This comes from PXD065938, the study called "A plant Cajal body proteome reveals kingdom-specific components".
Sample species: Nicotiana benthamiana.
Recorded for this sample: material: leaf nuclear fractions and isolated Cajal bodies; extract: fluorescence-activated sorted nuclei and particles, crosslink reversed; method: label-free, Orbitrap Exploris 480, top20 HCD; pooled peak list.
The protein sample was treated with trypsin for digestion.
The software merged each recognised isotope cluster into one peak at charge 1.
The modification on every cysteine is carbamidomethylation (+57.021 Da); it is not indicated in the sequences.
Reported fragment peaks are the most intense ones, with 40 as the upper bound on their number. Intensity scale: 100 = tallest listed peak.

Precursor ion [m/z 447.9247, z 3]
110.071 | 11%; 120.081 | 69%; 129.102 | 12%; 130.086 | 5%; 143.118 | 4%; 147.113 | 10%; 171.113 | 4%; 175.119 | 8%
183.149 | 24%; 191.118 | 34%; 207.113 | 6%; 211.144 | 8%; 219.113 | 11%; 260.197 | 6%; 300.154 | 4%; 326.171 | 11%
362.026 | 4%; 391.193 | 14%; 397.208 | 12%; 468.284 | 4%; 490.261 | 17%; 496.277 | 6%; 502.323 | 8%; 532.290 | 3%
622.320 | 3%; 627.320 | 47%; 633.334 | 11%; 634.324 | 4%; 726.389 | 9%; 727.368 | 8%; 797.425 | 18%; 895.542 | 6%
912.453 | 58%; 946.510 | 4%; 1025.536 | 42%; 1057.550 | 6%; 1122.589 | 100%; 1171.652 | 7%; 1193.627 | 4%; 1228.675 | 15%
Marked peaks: 147.113 = y1 | 260.197 = y2 | 502.323 = y4 | 946.510 = y8 | 1171.652 = y10 | 1228.675 = y11 | 171.113 = b2 | 727.368 = b7 | 129.102 = y1-H2O | 130.086 = y1-NH3 | 622.320 = b6-H2O | 143.118 = a2
Best match: LGPKDESLEILK
Probability: 90%
Alternative assignments: nothing close
Elemental formula: C60H104N14O20
Calculated monoisotopic mass: 1340.7551 Da
Precursor mass error: -2.1 ppm
Intensity explained: 14%
Backbone bonds with an ion: 7 of 11
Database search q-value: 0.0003
Order taken from the database: P3-K4, D5-S7, E9-I10